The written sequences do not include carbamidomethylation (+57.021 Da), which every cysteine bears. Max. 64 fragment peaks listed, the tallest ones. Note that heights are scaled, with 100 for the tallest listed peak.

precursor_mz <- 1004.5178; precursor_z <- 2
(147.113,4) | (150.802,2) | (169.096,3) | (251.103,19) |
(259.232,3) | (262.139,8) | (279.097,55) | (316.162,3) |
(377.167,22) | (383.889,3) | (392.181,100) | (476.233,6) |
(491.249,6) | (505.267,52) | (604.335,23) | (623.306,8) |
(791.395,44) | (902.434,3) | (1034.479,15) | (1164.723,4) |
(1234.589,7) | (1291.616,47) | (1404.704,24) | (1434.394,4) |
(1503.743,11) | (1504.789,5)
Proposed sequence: DYLIVIGSLNEPAFVDDK (99%)
Modified residues: none; Molecular formula: C92H142N20O30; Precursor error: +0.5 ppm; Bond coverage: 13 of 17; Order not fixed by the main ion series: D1-Y2, S8-L9, N10-E11, P12-A13
Peak labels:
mz,ion
147.113,y1
169.096,internal-PA
251.103,a2
262.139,y2
279.097,b2
377.167,y3
392.181,b3
476.233,y4
505.267,b4
604.335,b5
623.306,y5
791.395,y7
902.434,y8-18
1034.479,y9
1234.589,y11
1291.616,y12
1404.704,y13

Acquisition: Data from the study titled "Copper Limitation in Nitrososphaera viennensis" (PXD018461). Source organism: Nitrososphaera viennensis EN76. The sample: strain: EN76; material: cells; treatment: copper limitation (TETA chelator); time: 13 days; extract: TRIzol protein extract. The proteins underwent trypsin digestion. Instrument = Q Exactive Plus. Note that fragments of known charge are reported as if singly charged.